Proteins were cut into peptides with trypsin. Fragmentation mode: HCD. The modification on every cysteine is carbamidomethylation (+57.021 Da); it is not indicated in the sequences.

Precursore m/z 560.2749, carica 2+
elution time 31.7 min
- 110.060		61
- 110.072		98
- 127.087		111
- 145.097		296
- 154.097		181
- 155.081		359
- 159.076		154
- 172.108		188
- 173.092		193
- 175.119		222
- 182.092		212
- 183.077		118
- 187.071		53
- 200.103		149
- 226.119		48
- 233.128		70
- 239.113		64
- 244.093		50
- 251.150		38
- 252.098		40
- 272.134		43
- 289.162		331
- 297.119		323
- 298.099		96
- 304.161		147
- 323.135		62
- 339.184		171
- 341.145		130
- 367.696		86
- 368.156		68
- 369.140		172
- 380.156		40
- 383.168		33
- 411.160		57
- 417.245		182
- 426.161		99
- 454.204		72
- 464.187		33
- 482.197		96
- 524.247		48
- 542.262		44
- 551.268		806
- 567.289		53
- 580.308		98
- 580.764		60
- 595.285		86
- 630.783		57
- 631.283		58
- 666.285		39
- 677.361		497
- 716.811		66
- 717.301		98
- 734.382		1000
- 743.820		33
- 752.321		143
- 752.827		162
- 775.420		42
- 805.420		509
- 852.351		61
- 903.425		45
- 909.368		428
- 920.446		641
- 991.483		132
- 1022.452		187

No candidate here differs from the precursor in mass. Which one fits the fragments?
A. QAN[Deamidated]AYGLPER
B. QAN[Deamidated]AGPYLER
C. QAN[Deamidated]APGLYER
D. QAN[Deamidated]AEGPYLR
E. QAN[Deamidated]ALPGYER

Option B, QAN[Deamidated]AGPYLER.

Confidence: very high, 99%
Identified fragments: y1 175.119; y2 304.161; y3 417.245; y4 580.308; y5 677.361; y5^2 339.184; y6 734.382; y6^2 367.696; y7 805.420; y8 920.446; y9 991.483; b2 200.103; y8-NH3 903.425; b2-H2O 182.092; b2-NH3 183.077; b3-H2O 297.119; b4-H2O 368.156; b4-NH3 369.140; b5-NH3 426.161; a2 172.108; precursor-H2O^2 551.268; GP-CO internal 127.087; GP internal 155.081; AN[Deamidated]-CO internal 159.076; AN[Deamidated] internal 187.071; AGP internal 226.119; N[Deamidated]AG internal 244.093; N[Deamidated]AGP internal 341.145